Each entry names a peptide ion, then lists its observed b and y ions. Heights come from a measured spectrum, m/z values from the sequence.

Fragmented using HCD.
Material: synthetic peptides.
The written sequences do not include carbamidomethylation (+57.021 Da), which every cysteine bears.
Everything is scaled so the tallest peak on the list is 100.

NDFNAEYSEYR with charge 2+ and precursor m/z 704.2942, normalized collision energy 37
175.119 44.38 "y1",
230.077 96.78 "b2",
338.182 91.60 "y2",
377.146 45.85 "b3",
467.225 11.02 "y3",
491.188 5.78 "b4",
554.257 50.73 "y4",
562.226 9.15 "b5",
717.320 100.00 "y5",
846.363 64.45 "y6",
917.400 76.42 "y7",
1031.443 73.14 "y8",
1178.511 30.64 "y9",
1293.538 2.07 "y10"

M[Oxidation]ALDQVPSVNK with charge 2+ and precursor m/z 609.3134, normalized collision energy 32
147.113 5.41 "y1",
219.080 40.04 "b2",
261.156 23.35 "y2",
272.658 0.49 "y5(2+)",
332.164 28.27 "b3",
360.224 5.89 "y3",
447.191 8.63 "b4",
447.256 6.24 "y4",
500.277 0.36 "y9(2+)",
544.309 100.00 "y5",
575.249 5.22 "b5",
643.377 15.01 "y6",
674.318 5.37 "b6",
771.436 7.58 "y7",
858.403 0.39 "b8",
886.463 30.32 "y8",
957.471 0.67 "b9",
999.547 18.30 "y9",
1070.584 5.05 "y10"

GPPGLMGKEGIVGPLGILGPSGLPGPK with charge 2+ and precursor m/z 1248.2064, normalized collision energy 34
147.113 1.46 "y1",
155.081 12.89 "b2",
244.166 17.52 "y2",
252.134 3.56 "b3",
301.187 10.69 "y3",
309.156 7.45 "b4",
398.240 100.00 "y4",
422.240 13.06 "b5",
511.324 5.09 "y5",
553.280 15.04 "b6",
568.345 5.85 "y6",
610.302 4.78 "b7",
738.397 7.20 "b8",
752.430 14.04 "y8",
809.452 26.68 "y9",
867.439 9.55 "b9",
922.536 14.65 "y10",
924.461 3.68 "b10",
972.070 2.59 "y21(2+)",
1035.620 3.15 "y11",
1037.545 18.63 "b11",
1092.641 8.77 "y12",
1136.613 15.19 "b12",
1193.635 5.62 "b13",
1205.725 2.38 "y13",
1302.778 9.68 "y14",
1359.799 24.56 "y15",
1403.771 2.81 "b15",
1458.868 10.34 "y16",
1571.952 2.46 "y17",
1573.877 4.50 "b17",
1628.973 6.20 "y18",
1686.961 2.86 "b18",
1758.016 4.66 "y19",
1943.132 2.66 "y21"

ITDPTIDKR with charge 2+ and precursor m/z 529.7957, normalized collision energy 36
175.119 16.24 "y1",
215.139 9.33 "b2",
303.214 62.99 "y2",
316.690 1.72 "y5(2+)",
330.166 3.40 "b3",
365.216 45.53 "y6(2+)",
418.241 6.45 "y3",
422.730 5.11 "y7(2+)",
427.219 9.64 "b4",
473.254 4.50 "y8(2+)",
531.325 8.53 "y4",
632.373 16.71 "y5",
729.425 100.00 "y6",
844.452 22.38 "y7",
945.500 18.30 "y8"

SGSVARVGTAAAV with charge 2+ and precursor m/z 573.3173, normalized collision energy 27
118.086 29.39 "y1",
145.061 4.96 "b2",
189.123 84.47 "y2",
232.093 11.99 "b3",
260.160 11.69 "y3",
329.188 2.33 "b7(2+)",
331.161 5.22 "b4",
331.198 4.29 "y4",
357.698 1.44 "b8(2+)",
402.198 3.09 "b5",
408.222 7.95 "b9(2+)",
432.245 1.70 "y5",
443.741 65.97 "b10(2+)",
457.775 1.48 "y10(2+)",
479.259 100.00 "b11(2+)",
489.267 2.40 "y6",
501.291 2.12 "y11(2+)",
514.778 33.74 "b12(2+)",
558.299 16.48 "b6",
588.335 2.91 "y7",
657.368 13.84 "b7",
714.389 9.31 "b8",
744.436 9.15 "y8",
815.473 34.40 "y9",
886.474 42.11 "b10",
914.542 5.14 "y10",
957.511 97.71 "b11",
1001.574 3.17 "y11",
1028.548 39.48 "b12"

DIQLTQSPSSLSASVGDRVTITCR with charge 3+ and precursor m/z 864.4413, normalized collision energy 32
175.119 13.12 "y1",
229.118 26.42 "b2",
357.177 53.12 "b3",
453.253 6.37 "y7(2+)",
470.261 10.28 "b4",
571.309 7.82 "b5",
650.329 2.31 "y5",
667.846 2.41 "y12(2+)",
711.362 5.80 "y13(2+)",
749.397 4.35 "y6",
767.904 2.89 "y14(2+)",
786.399 3.74 "b7",
811.420 5.15 "y15(2+)",
854.936 6.29 "y16(2+)",
903.462 100.00 "y17(2+)",
905.499 7.19 "y7",
946.978 68.07 "y18(2+)",
1011.008 46.92 "y19(2+)",
1061.531 80.37 "y20(2+)",
1118.073 34.64 "y21(2+)",
1176.615 1.64 "y10",
1182.103 6.29 "y22(2+)"

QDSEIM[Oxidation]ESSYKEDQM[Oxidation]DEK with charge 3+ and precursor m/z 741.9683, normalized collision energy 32
147.113 41.58 "y1",
244.093 35.33 "b2",
276.155 48.07 "y2",
391.182 13.81 "y3",
519.724 19.46 "y8(2+)",
538.218 21.63 "y4",
601.256 24.85 "y9(2+)",
666.276 16.10 "y5",
688.288 42.38 "y11(2+)",
752.809 51.42 "y12(2+)",
781.303 15.59 "y6",
826.327 100.00 "y13(2+)",
882.869 32.91 "y14(2+)",
910.346 34.67 "y7",
990.906 22.44 "y16(2+)",
1038.441 25.32 "y8",
1375.568 16.66 "y11"

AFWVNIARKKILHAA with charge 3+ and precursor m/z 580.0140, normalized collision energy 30
161.092 5.96 "y2",
219.113 13.33 "b2",
298.151 7.97 "y3",
326.711 0.81 "y6(2+)",
405.192 7.88 "b3",
411.235 3.18 "y4",
468.809 1.10 "y8(2+)",
504.261 1.08 "b4",
504.327 3.76 "y9(2+)",
524.319 2.20 "y5",
560.869 3.13 "y10(2+)",
607.861 1.01 "b10(2+)",
617.891 29.10 "y11(2+)",
652.414 1.81 "y6",
667.425 52.98 "y12(2+)",
720.946 1.09 "b12(2+)",
731.388 1.10 "b6",
760.465 100.00 "y13(2+)",
789.475 6.36 "b13(2+)",
833.999 4.59 "y14(2+)"

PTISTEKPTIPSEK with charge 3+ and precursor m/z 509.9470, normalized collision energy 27
147.113 16.38 "y1",
182.097 0.91 "y3(2+)",
199.108 48.07 "b2",
230.624 2.58 "y4(2+)",
276.155 4.08 "y2",
312.192 11.71 "b3",
363.187 3.11 "y3",
379.208 2.29 "b7(2+)",
386.216 86.77 "y7(2+)",
399.224 7.98 "b4",
427.735 3.92 "b8(2+)",
450.263 10.48 "y8(2+)",
460.240 70.21 "y4",
478.258 2.58 "b9(2+)",
500.271 4.99 "b5",
514.785 2.83 "y9(2+)",
534.800 4.90 "b10(2+)",
565.309 15.23 "y10(2+)",
573.324 9.47 "y5",
608.825 72.56 "y11(2+)",
626.843 1.59 "b12(2+)",
629.314 14.65 "b6",
665.367 100.00 "y12(2+)",
674.372 12.96 "y6",
691.364 2.32 "b13(2+)",
715.891 95.65 "y13(2+)",
757.409 14.71 "b7",
771.425 78.66 "y7",
854.462 0.72 "b8",
899.520 4.60 "y8",
955.509 1.27 "b9",
1028.562 1.87 "y9",
1068.594 3.35 "b10",
1129.610 1.63 "y10",
1216.642 3.73 "y11"

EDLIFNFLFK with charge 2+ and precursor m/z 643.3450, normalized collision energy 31
147.113 13.68 "y1",
245.077 37.16 "b2",
294.181 17.00 "y2",
358.161 27.12 "b3",
407.265 5.73 "y3",
554.334 11.40 "y4",
668.377 16.26 "y5",
815.445 100.00 "y6",
928.529 30.03 "y7",
1041.613 14.15 "y8"

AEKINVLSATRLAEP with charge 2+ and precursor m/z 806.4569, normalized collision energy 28
116.071 14.66 "y1",
201.087 2.41 "b2",
245.113 3.21 "y2",
329.182 10.56 "b3",
442.266 23.97 "b4",
556.309 7.51 "b5",
585.336 2.87 "y5",
592.343 4.00 "b11(2+)",
642.370 0.95 "y12(2+)",
648.885 14.65 "b12(2+)",
655.377 18.60 "b6",
684.404 14.72 "b13(2+)",
686.383 5.23 "y6",
706.417 18.55 "y13(2+)",
748.925 100.00 "b14(2+)",
757.420 7.35 "y7",
768.461 9.67 "b7",
844.452 24.07 "y8",
855.493 3.51 "b8",
926.531 2.18 "b9",
957.536 35.52 "y9",
1027.578 0.97 "b10",
1056.605 10.14 "y10",
1170.648 31.01 "y11",
1183.679 2.35 "b11",
1283.732 12.96 "y12",
1296.763 2.52 "b12",
1367.801 4.79 "b13"

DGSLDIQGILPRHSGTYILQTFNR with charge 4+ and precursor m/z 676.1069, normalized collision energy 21
173.056 16.60 "b2",
175.119 5.11 "y1",
260.088 44.87 "b3",
269.143 7.02 "y4(2+)",
289.162 5.22 "y2",
333.172 14.00 "y5(2+)",
373.172 8.43 "b4",
389.714 25.42 "y6(2+)",
436.230 31.62 "y3",
446.256 3.74 "y7(2+)",
488.199 14.59 "b5",
537.278 76.71 "y4",
604.308 8.80 "b17(3+)",
642.002 21.59 "b18(3+)",
658.362 18.82 "y17(3+)",
665.337 100.00 "y5",
679.697 15.92 "b19(3+)",
701.048 12.99 "y18(3+)",
722.383 13.18 "b20(3+)",
738.743 19.95 "y19(3+)",
756.066 4.60 "b21(3+)",
777.085 78.96 "y20(3+)",
778.421 42.60 "y6",
814.780 50.00 "y21(3+)",
843.791 24.41 "y22(3+)",
845.445 10.48 "y14(2+)",
891.505 6.93 "y7",
905.958 15.70 "b17(2+)",
962.500 48.34 "b18(2+)",
987.039 6.37 "y17(2+)",
1019.042 18.21 "b19(2+)",
1083.071 5.41 "b20(2+)"